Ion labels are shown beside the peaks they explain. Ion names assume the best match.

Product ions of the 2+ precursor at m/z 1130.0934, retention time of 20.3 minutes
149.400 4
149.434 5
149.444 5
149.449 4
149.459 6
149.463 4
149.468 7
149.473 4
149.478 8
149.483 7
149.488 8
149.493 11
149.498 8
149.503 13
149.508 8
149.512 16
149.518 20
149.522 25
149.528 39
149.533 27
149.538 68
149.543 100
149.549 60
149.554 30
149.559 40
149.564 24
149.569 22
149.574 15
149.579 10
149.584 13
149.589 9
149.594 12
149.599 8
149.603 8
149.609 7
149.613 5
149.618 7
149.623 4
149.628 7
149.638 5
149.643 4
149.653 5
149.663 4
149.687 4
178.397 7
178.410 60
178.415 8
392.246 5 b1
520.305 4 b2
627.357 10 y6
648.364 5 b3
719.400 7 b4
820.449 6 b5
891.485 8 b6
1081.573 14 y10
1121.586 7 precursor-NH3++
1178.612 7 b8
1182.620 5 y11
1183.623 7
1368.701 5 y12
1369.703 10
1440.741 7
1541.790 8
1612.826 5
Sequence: (+304.21)-SQQATAWTPTQQPGGQLR (very likely, 90%)
Modified residues: a TMTpro tag on the N-terminus | Formula: C91[13C]7H156N28[15N]2O31 | Monoisotopic mass: 2258.1728 Da | Cleavages seen: 9 of 17 | Protein match: WAS/WASL-interacting protein family member 3 (WIPF3, A6NGB9) | Order taken from the database: P9-Q12, P13-R18

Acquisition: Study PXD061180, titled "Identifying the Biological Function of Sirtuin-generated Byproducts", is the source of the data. The sample comes from Homo sapiens. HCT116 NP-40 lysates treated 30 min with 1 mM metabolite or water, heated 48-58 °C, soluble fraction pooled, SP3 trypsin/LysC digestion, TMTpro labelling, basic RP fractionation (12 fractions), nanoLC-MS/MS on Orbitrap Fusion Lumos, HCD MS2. Sample conditions: strain: HCT116; material: cell lysate; extract: soluble fraction after 48-58 °C heat gradient; multiplexed treatments: water control, O-acetyl-ADP-ribose, ADP-ribose, nicotinamide, NAD, AMP (1 mM each). The protease used was trypsin. The spectra come from Orbitrap Fusion Lumos, and fragmentation was by HCD.